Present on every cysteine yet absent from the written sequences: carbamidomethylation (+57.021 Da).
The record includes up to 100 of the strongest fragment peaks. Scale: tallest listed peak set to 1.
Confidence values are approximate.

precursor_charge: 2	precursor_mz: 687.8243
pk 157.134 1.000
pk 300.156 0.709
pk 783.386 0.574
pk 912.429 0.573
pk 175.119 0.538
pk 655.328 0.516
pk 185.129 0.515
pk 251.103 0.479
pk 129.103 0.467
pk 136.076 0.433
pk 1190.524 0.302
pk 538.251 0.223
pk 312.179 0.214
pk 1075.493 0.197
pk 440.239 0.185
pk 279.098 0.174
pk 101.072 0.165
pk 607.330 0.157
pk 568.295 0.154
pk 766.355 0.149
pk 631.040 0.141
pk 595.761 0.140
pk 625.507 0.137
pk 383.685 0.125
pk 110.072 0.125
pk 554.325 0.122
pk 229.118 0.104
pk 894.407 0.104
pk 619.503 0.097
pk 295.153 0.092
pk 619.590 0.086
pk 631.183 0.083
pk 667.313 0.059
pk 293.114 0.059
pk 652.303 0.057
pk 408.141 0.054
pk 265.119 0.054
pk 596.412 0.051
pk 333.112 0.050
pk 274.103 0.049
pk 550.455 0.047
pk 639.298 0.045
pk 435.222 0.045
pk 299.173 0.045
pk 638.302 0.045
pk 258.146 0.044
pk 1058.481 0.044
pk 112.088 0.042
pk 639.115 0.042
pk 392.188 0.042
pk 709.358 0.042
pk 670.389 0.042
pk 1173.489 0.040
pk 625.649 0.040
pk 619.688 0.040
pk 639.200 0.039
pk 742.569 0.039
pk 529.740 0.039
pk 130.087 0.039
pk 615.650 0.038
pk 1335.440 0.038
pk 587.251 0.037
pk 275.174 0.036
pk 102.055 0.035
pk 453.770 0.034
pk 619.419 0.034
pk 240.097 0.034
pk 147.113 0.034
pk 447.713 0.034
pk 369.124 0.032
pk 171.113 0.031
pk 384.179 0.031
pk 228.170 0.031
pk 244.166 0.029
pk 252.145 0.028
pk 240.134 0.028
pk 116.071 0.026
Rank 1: ALDYEQSQQHR - 0.99
Mods: none | Precursor mass error: +1.2 ppm | Share of listed intensity explained: 75% | Protein match: FAT atypical cadherin 1 (Fat1, A0A1L1SQU7) | Location: 2372-2382 | Organism: Mus musculus | Precursor neutral mass: 1373.634 Da | Order not shown by the fragments: none
Ion assignments:
101.072 Q immonium
102.055 E immonium
110.072 H immonium
112.088 R-NH3 immonium
136.076 Y immonium
157.134 a2
175.119 y1
185.129 b2
229.118 internal-LD
251.103 internal-DY-CO
265.119 internal-YE-CO
279.098 internal-DY
293.114 internal-YE
295.153 y2-NH3
300.156 b3
312.179 y2
383.685 y6-NH3 2+
408.141 internal-DYE
440.239 y3
447.713 y7-H2O 2+
529.740 y8-NH3 2+
538.251 y8 2+
568.295 y4
587.251 y9-NH3 2+
595.761 y9 2+
638.302 y5-NH3
652.303 y10 2+
655.328 y5
766.355 y6-NH3
783.386 y6
912.429 y7
1075.493 y8
1173.489 y9-NH3
1190.524 y9

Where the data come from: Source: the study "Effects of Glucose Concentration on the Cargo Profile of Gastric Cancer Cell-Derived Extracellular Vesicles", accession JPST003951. Species of origin: Mus musculus. Sample conditions: strain: GAN-KP gastric cancer cells; material: extracellular vesicles from conditioned medium. Proteins were proteolysed with trypsin. Instrument | Q Exactive.